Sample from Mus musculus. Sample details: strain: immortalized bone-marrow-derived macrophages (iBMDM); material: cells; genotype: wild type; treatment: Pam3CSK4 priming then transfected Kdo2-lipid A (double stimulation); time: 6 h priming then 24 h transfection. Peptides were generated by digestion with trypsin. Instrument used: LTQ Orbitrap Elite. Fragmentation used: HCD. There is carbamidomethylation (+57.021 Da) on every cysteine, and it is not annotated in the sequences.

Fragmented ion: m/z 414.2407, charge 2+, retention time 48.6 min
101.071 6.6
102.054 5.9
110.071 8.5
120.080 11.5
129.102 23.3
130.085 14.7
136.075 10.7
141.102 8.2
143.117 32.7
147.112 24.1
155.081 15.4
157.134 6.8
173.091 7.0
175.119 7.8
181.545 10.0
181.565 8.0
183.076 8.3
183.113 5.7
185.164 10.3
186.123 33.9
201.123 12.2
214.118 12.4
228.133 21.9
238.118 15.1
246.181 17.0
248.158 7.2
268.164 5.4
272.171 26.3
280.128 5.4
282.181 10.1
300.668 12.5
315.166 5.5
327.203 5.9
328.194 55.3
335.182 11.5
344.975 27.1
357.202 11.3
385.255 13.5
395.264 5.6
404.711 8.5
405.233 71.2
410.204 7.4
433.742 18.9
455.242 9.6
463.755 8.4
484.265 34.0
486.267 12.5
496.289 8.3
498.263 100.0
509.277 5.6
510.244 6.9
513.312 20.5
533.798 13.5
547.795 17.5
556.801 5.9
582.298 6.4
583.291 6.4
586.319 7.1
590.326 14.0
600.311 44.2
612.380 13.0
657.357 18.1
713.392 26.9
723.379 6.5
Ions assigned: [(175.119, "y1"), (272.171, "y2"), (385.255, "y3"), (513.312, "y4"), (612.380, "y5"), (315.166, "b3"), (496.289, "y4-NH3"), (101.071, "a1"), (405.233, "precursor-H2O 2+")]
Call: QSVQLPR
Certainty: 0.75
Neutral mass: 826.467 Da